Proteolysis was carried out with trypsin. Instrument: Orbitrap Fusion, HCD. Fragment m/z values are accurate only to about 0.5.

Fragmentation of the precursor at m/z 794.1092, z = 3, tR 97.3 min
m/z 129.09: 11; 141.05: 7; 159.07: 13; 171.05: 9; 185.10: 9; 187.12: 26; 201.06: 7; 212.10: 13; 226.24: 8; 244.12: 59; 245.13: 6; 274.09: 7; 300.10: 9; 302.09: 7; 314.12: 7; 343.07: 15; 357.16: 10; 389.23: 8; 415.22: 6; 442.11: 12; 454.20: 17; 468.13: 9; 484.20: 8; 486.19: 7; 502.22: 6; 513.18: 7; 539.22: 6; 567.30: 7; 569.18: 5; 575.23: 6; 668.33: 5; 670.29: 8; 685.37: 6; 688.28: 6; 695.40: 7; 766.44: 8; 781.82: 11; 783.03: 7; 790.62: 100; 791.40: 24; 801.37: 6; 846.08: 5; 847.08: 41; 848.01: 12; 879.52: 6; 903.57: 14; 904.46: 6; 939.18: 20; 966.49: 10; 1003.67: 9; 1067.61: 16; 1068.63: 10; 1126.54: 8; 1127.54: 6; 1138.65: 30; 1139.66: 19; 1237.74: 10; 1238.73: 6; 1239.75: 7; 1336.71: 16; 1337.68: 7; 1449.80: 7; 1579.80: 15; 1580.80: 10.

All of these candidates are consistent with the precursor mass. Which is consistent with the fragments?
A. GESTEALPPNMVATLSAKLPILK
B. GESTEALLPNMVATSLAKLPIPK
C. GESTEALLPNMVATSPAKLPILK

B fits best.

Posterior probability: 99%
Peak annotations:
ion	m/z
y1-H2O	129.09
a2	159.07
b2	187.12
y2	244.12
b3	274.09
y3	357.16
y4	454.20
b5-H2O	486.19
y5	567.30
b6	575.23
b7-H2O	670.29
y13^2	685.37
b7	688.28
y6	695.40
y7	766.44
y15^2	790.62
b8	801.37
y16^2	847.08
y8	879.52
y17^2	903.57
y18^2	939.18
y9	966.49
y19^2 or b20-H2O^2	1003.67
y10	1067.61
y10 M+1	1068.63
y11	1138.65
y11 M+1	1139.66
y12	1237.74
y12 M+1	1238.73
y15	1579.80
y15 M+1	1580.80